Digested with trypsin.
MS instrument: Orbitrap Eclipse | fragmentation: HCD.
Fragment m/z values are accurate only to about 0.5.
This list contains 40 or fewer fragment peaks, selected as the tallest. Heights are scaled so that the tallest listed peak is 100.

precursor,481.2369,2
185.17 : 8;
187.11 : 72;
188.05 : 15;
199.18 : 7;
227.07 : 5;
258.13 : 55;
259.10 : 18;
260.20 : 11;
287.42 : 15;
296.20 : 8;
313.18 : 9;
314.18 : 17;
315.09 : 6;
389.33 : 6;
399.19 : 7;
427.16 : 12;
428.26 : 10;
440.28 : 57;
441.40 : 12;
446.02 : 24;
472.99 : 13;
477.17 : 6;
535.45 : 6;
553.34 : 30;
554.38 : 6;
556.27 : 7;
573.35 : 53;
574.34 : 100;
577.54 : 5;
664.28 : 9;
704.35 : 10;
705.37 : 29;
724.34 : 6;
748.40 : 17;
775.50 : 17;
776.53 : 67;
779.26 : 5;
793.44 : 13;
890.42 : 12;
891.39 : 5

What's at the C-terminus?
Lysine, K.

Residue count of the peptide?
It has 9 residues.

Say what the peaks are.
y2+ +LK = 260.20 | y3+ +E = 389.33 | y5+ +PS = 573.35 | y5++ = 287.42 | y6+ +M = 704.35 | y7+ +A = 775.50 | b2+ +GE = 187.11 | b3+ +A = 258.13

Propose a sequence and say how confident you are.
GEAMPSELK - 99%

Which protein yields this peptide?
Glyoxylate reductase/hydroxypyruvate reductase (Grhpr, Q91Z53), residues 319 to 327.

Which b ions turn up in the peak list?
b2 and b3.